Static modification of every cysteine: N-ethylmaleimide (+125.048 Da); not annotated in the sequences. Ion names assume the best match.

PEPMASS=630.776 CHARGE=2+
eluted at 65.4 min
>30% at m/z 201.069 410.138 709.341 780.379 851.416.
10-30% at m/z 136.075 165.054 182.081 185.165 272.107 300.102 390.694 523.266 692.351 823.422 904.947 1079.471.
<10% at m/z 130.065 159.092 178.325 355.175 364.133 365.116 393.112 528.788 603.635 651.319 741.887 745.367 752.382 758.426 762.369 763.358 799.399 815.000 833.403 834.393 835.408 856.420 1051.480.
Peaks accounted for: 182.081: y1; 410.138: y2; 523.266: b5; 709.341: b6; 355.175: b6²⁺; 780.379: b7; 390.694: b7²⁺; 851.416: b8; 1079.471: b9; 762.369: b7-H2O; 763.358: b7-NH3; 833.403: b8-H2O; 834.393: b8-NH3; 752.382: a7; 823.422: a8; 1051.480: a9; 272.107: AC-CO internal; 300.102: AC internal; 136.075: immonium Y; 159.092: immonium W
Candidate: HGLTNWAACY
ID confidence: near certain, 99%
Mods: only the fixed ones; Chemical formula: C57H77N15O16S; Share of listed intensity explained: 69%; Observed mass: 1259.537 Da; Cleavage: one end was not made by the enzyme

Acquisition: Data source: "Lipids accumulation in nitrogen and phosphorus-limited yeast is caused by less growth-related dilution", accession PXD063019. Species listed for the study: Yarrowia lipolytica and Rhodotorula toruloides. Proteins were cut into peptides with trypsin. How were the ions fragmented? By HCD.